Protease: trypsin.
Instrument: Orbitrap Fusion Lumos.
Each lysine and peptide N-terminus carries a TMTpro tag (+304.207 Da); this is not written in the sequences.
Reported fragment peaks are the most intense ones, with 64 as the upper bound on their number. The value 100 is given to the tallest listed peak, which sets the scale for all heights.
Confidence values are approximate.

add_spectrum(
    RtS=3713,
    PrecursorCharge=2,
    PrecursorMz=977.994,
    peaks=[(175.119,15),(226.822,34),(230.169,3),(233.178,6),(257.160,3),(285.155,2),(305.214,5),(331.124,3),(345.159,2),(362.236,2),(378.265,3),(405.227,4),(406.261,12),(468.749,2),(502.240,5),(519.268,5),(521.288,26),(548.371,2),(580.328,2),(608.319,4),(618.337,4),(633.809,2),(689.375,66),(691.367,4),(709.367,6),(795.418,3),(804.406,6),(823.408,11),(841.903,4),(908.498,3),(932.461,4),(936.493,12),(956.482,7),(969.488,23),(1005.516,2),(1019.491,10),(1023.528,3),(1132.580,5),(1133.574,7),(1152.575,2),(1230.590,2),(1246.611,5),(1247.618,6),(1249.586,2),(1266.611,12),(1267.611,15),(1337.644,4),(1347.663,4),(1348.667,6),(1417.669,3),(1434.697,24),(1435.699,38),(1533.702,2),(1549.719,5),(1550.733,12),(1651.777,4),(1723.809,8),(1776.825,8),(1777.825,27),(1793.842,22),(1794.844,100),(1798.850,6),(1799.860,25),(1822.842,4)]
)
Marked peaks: 175.12 is y1 +R; 405.23 is y3 +MV; 519.27 is y4 +N; 618.34 is y5 +V; 689.38 is y6 +A; 804.41 is y7 +D; 932.46 is y8 +Q; 1019.49 is y9 +S; 1132.58 is y10 +L; 1246.61 is y11 +N; 1347.66 is y12 +T; 1434.70 is y13 +S; 1549.72 is y14 +D; 406.26 is b1 +T; 521.29 is b2 +D; 608.32 is b3 +S; 709.37 is b4 +T; 823.41 is b5 +N; 936.49 is b6 +L; 1023.53 is b7 +S; 1266.61 is b9 +QD; 1337.64 is b10 +A; 257.16 is y2-NH3; 502.24 is y4-NH3; 1417.67 is y13-NH3; 1005.52 is b7-H2O; 1133.57 is b8-H2O; 1249.59 is b9-NH3; 378.27 is a1; 580.33 is a3; 795.42 is a5; 908.50 is a6; 969.49 is prec-NH3^2+; 285.16 is internal-AVN; 331.12 is internal-SQD; 345.16 is internal-VNM; 305.21 is intact tag; 1247.62 is y11 isotope; 1267.61 is b9 isotope; 1348.67 is y12 isotope; 1435.70 is y13 isotope
Putative IDs: {"TDSTNLSQDAVNMVR": "firm, 99%"}
Share of listed intensity explained: 57% | Bond coverage: 13 of 14 | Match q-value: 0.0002 | Precursor neutral mass: 1953.973 Da | Residues whose order the peaks leave open: M13-V14